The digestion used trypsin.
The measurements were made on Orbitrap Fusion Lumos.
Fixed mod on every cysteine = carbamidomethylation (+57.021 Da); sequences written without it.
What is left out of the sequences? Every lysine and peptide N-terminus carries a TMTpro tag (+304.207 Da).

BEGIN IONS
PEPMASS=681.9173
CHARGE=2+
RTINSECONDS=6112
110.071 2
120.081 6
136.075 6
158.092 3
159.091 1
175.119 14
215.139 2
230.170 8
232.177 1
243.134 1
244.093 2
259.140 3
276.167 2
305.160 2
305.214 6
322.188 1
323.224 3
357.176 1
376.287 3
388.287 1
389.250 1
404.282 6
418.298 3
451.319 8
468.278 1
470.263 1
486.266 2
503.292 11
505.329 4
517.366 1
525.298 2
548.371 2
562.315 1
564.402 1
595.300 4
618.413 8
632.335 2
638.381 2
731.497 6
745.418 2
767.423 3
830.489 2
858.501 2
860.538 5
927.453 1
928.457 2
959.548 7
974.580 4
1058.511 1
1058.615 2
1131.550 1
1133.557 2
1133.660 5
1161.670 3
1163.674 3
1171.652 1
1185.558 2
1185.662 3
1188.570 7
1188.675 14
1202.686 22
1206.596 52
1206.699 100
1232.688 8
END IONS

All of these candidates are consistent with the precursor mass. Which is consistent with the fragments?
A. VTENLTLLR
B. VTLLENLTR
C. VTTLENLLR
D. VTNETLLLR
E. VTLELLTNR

VTLLENLTR, listed as B. Ion matches (b and y): 5 for A, 14 for B, 5 for C, 5 for D and 9 for E.

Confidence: secure, 99%
What each peak is: [(158.092, "y1-NH3"), (175.119, "y1"), (259.140, "y2-NH3"), (276.167, "y2"), (305.214, "whole tag"), (357.176, "internal LEN"), (376.287, "a1"), (389.250, "y3"), (404.282, "b1"), (470.263, "internal LLEN"), (486.266, "y4-NH3"), (503.292, "y4"), (505.329, "b2"), (618.413, "b3"), (632.335, "y5"), (731.497, "b4"), (745.418, "y6"), (858.501, "y7"), (860.538, "b5"), (959.548, "y8"), (974.580, "b6")]
Probably co-isolated: YGLECLFR (2+, m/z 681.36): y2 322.188, b2 525.298, y4 595.300, b3 638.381, b4 767.423, b5 927.453